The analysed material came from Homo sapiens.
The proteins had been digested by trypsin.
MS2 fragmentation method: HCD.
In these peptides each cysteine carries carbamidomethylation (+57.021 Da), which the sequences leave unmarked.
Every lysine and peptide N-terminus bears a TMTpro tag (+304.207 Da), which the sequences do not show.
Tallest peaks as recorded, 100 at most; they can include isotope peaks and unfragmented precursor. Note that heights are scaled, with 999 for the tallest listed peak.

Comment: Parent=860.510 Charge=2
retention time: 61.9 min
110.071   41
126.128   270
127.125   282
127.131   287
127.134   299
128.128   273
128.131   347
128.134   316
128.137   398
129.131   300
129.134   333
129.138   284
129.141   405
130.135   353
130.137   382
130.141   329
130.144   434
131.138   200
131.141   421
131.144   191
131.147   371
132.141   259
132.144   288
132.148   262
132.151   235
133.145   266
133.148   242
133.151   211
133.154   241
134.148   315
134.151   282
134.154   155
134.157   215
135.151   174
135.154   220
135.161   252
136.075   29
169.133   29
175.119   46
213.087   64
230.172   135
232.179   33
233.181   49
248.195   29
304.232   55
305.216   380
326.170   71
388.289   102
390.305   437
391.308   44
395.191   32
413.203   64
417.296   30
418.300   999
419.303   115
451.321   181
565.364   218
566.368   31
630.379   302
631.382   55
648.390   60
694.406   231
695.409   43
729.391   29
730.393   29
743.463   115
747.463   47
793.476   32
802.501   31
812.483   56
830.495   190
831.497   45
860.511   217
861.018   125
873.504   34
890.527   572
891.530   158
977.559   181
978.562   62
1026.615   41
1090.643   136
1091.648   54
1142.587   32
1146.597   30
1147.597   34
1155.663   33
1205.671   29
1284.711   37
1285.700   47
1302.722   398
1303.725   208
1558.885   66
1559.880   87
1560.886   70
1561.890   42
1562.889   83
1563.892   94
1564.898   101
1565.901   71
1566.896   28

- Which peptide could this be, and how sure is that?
  LPDLSPVENK (high, 99%)

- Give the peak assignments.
  418.300 b1+, 890.527 y5+, 390.305 a1+, 130.144 reporter, 131.141 reporter, 129.141 reporter, 1302.722 y9+, 128.137 reporter, 130.137 reporter, 305.216 tag ion, 131.147 reporter, 130.135 reporter, 128.131 reporter, 129.134 reporter, 130.141 reporter, 128.134 reporter, 134.148 reporter, 630.379 b3+, 129.131 reporter, 127.134 reporter, 132.144 reporter, 127.131 reporter, 129.138 reporter, 127.125 reporter, 134.151 reporter, 128.128 reporter, 126.128 reporter, 133.145 reporter, 132.148 reporter, 132.141 reporter, 135.161 reporter, 133.148 reporter, 133.154 reporter, 132.151 reporter, 694.406 y3+, 135.154 reporter, 565.364 y2+, 860.511 prec++, 134.157 reporter, 133.151 reporter, 1303.725 y9+ isotope, 131.138 reporter, 131.144 reporter, 830.495 b5+, 977.559 y6+, 451.321 y1+, 135.151 reporter, 891.530 y5+ isotope, 134.154 reporter, 1090.643 y7+, 861.018 prec++ isotope, 419.303 b1+ isotope, 743.463 b4+, 326.170 PDL internal, 413.203 PDLS internal, 213.087 PD internal, 978.562 y6+ isotope, 812.483 b5-H2O+, 631.382 b3+ isotope, 1091.648 y7+ isotope, 1285.700 y9-NH3+, 831.497 b5+ isotope, 391.308 a1+ isotope, 695.409 y3+ isotope, 1026.615 b7+, 1284.711 y9-H2O+, 873.504 y5-NH3+, 1155.663 b8+, 793.476 y4+, 802.501 a5+, 566.368 y2+ isotope, 1205.671 y8+

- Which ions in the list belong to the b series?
  b1, b3, b4, b5, b7 and b8.

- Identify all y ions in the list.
  y1, y2, y3, y4, y5, y6, y7, y8 and y9.

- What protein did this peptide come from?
  Protein PRRC2C (PRRC2C, Q9Y520), residues 2101 to 2110.

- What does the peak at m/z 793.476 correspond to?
  That peak, m/z 793.476, is y4+: the last 4 residues (VENK), charge 1+.